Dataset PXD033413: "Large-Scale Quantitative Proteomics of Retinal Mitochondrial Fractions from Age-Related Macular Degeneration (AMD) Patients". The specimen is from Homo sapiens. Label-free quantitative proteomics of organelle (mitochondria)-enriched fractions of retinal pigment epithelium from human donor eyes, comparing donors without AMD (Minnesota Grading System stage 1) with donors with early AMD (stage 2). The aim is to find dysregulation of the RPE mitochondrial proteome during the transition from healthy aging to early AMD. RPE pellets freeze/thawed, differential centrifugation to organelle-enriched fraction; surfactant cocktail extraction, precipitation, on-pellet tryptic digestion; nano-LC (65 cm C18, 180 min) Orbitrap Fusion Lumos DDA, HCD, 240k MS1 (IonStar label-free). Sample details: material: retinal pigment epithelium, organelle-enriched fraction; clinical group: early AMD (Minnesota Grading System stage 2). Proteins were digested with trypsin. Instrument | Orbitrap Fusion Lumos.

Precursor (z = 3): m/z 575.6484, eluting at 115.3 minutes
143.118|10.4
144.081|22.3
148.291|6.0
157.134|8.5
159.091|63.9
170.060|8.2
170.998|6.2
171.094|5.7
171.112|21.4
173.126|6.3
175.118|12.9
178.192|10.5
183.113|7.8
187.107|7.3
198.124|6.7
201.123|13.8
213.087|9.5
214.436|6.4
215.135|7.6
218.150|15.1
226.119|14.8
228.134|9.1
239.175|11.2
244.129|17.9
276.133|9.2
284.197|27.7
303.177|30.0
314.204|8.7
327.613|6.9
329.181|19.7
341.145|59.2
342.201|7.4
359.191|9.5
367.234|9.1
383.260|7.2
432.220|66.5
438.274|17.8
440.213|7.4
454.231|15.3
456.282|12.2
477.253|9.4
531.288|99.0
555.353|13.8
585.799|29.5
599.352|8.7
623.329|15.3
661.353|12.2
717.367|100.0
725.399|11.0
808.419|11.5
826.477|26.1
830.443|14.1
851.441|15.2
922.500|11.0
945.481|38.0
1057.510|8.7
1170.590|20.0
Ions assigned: 143.118: a2 | 159.091: imm W | 171.112: b2 | 175.118: y1 | 183.113: VT-H2O internal | 198.124: PQ-CO internal | 201.123: VT internal | 226.119: PQ internal | 284.197: b3 | 303.177: y3 | 341.145: PQD internal | 359.191: y6 2+ | 383.260: b4 | 432.220: y4 | 454.231: PQDL internal | 531.288: y5 | 555.353: b6 | 585.799: y10 2+ | 717.367: y6 | 830.443: y7 | 945.481: y8 | 1170.590: y10
Possible sequences:
1. VALVTAPQDLWVEAGR, 99%
Molecular formula: C78H125N21O23
Theoretical neutral mass: 1723.9257 Da
Error: -1.4 ppm
Intensity explained: 64%
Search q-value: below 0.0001
Source protein: Retinal guanylyl cyclase 1 (GUCY2D, Q02846)
Protein positions: 184-199
Species: Homo sapiens
Order taken from the database: V1-A2, T5-A6, P7-Q8, A14-G15